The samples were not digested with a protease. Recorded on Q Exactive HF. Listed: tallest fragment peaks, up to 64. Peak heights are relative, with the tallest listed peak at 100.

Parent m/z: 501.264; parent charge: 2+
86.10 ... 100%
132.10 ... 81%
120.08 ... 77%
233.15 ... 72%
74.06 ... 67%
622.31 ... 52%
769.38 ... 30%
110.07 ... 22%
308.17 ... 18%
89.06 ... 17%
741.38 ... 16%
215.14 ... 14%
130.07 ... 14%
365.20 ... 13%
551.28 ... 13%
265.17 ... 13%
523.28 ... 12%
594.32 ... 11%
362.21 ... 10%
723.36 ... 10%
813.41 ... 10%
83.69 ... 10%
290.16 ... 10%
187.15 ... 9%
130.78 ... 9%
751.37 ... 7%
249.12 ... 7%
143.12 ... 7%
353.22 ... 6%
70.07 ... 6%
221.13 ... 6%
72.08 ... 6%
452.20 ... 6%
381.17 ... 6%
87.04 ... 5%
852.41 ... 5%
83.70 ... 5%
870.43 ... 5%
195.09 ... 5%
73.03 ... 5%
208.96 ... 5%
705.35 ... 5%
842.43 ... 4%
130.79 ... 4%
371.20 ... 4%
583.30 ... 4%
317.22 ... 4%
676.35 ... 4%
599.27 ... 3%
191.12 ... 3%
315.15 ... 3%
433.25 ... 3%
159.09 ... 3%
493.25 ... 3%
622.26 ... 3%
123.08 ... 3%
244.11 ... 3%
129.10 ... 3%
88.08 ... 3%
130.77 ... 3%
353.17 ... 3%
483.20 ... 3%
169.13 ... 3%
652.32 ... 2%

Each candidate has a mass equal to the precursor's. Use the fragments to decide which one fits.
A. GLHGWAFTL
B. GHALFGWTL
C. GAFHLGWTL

It's A: GLHGWAFTL.

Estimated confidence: 99%
Matched peaks: 74.06 -> immonium T | 86.10 -> immonium L/I | 110.07 -> immonium H | 120.08 -> immonium F | 132.10 -> y1 | 143.12 -> a2 | 159.09 -> immonium W | 195.09 -> int HG | 215.14 -> y2-H2O | 221.13 -> int FT-CO | 233.15 -> y2 | 244.11 -> int GW | 249.12 -> int FT | 290.16 -> b3-H2O | 308.17 -> b3 | 315.15 -> int GWA | 362.21 -> y3-H2O | 365.20 -> b4 | 381.17 -> int HGW | 433.25 -> y4-H2O | 452.20 -> int HGWA | 523.28 -> a5 | 551.28 -> b5 | 594.32 -> a6 | 622.31 -> b6 | 676.35 -> y6-H2O | 741.38 -> a7 | 751.37 -> b7-H2O | 769.38 -> b7 | 813.41 -> y7-H2O | 842.43 -> a8 | 852.41 -> b8-H2O | 870.43 -> b8